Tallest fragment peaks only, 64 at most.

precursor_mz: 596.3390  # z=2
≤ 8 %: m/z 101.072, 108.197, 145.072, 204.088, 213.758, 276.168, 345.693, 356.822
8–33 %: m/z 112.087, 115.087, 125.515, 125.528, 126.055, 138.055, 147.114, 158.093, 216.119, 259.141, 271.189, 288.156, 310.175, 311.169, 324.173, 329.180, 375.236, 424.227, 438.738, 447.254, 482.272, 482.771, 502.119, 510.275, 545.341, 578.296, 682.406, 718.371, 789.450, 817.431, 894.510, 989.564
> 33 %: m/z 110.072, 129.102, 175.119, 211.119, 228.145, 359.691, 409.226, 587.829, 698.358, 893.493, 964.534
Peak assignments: H immonium 110.072 | R-NH3 immonium 112.087 | y1-NH3 158.093 | y1 175.119 | b2-NH3 211.119 | b2 228.145 | y2-NH3 259.141 | a3 271.189 | y2 276.168 | b6 2+ 324.173 | b7 2+ 359.691 | y3 375.236 | b8 2+ 409.226 | y8-NH3 2+ 438.738 | y8 2+ 447.254 | y9 2+ 482.771 | b5 510.275 | y5 545.341 | precursor-NH3 2+ 587.829 | y6 682.406 | b7 718.371 | y8 893.493 | y9 964.534
Peptide matches: {"ARAPNHAVVTR": 0.99}
Mass error: +0.2 ppm
Intensity explained: 71%
Cleavages seen: 8 of 10
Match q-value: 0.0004
Protein match: Serotransferrin (TF, P02787)
Location: 599-609
Peptide ends: one end was not made by the enzyme

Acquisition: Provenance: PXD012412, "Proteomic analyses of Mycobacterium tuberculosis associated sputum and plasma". Species in the dataset: Mycobacterium tuberculosis and Homo sapiens. Conditions of this sample: extract: FASP tryptic digest. Peptides were produced with trypsin as the protease. Instrument and fragmentation method: Q Exactive, HCD.